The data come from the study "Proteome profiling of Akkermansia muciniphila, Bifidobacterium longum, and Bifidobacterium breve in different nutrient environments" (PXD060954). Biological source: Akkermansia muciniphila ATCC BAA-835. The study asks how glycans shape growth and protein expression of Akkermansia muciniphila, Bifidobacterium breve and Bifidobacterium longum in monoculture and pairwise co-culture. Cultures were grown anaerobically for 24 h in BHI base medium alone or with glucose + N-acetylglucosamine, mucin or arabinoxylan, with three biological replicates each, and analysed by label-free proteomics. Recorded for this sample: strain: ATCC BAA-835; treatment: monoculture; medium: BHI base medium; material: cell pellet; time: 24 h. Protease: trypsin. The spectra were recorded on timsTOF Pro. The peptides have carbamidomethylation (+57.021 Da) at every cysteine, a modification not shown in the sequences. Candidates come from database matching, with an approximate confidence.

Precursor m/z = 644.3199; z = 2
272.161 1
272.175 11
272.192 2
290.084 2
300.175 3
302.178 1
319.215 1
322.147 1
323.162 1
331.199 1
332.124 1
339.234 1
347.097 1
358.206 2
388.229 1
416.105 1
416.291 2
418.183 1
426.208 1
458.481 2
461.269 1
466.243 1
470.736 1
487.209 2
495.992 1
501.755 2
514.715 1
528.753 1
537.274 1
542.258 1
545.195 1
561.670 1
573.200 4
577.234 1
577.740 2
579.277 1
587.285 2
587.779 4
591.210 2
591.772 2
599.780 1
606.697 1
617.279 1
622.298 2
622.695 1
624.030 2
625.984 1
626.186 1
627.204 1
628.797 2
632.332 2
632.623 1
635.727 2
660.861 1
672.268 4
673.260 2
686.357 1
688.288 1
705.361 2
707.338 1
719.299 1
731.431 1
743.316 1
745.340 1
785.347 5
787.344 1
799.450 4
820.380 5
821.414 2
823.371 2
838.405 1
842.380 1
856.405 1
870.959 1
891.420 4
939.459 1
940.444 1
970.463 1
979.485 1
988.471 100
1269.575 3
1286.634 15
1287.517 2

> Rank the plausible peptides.
1. LWPADCEVIGK (very strong)

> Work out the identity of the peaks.
988.471: y9
272.175: a2
820.380: y7
891.420: y8
587.779: y10++
672.268: int PADCEV
300.175: b2
705.361: y6
416.291: y4
743.316: b6
970.463: y9-H2O
579.277: y10-NH3++

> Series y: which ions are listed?
y4, y6, y7, y8, y9 and y10.

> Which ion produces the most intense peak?
The ion y9 gives the peak at m/z 988.471; it corresponds to the last 9 residues (PADCEVIGK), charge 1+.

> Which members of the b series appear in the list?
b2 and b6.

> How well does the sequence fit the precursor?
The calculated m/z is 644.3237, so the error is -5.9 ppm.